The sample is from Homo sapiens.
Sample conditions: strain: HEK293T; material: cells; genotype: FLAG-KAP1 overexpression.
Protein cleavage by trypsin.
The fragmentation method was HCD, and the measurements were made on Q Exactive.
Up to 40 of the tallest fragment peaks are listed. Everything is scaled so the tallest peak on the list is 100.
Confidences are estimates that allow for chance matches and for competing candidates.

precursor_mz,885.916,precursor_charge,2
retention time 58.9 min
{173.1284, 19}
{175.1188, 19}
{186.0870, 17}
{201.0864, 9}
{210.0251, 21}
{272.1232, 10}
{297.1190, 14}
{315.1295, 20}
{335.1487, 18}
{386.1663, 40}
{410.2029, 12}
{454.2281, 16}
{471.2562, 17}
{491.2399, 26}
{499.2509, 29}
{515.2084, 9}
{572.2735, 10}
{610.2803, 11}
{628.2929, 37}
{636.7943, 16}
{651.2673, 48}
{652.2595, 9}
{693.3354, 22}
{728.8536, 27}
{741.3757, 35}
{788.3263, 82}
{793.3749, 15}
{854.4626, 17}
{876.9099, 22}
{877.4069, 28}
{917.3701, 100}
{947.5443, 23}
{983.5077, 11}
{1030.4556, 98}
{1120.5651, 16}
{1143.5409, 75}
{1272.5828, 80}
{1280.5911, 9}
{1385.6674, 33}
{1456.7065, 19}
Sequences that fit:
1. GGAEALELLEHC(cam)GVC(cam)R, 0.99
Mods: carbamidomethylation on C12 and carbamidomethylation on C15 | Elemental formula: C72H119N23O25S2 | Matched intensity: 90% | Cleavages seen: 12 of 15 | Protein: Transcription intermediary factor 1-beta (TRIM28, Q13263) | Position in protein: 54-69 | Organism: Homo sapiens | Neutral mass: 1769.817 Da | Peptide ends: one end was not made by the enzyme
Assignments: {"175.1188": "y1", "186.0870": "b3", "201.0864": "internal AE", "272.1232": "internal AEA", "297.1190": "b4-H2O", "315.1295": "b4", "335.1487": "y2", "386.1663": "b5", "471.2562": "a6", "491.2399": "y4", "499.2509": "b6", "572.2735": "y9++", "610.2803": "b7-H2O", "628.2929": "b7", "636.7943": "y10++", "651.2673": "y5", "693.3354": "y11++", "728.8536": "y12++", "741.3757": "b8", "788.3263": "y6", "793.3749": "y13++", "854.4626": "b9", "876.9099": "p-H2O++", "877.4069": "p-NH3++", "917.3701": "y7", "983.5077": "b10", "1030.4556": "y8", "1120.5651": "b11", "1143.5409": "y9", "1272.5828": "y10", "1280.5911": "b12", "1385.6674": "y11", "1456.7065": "y12"}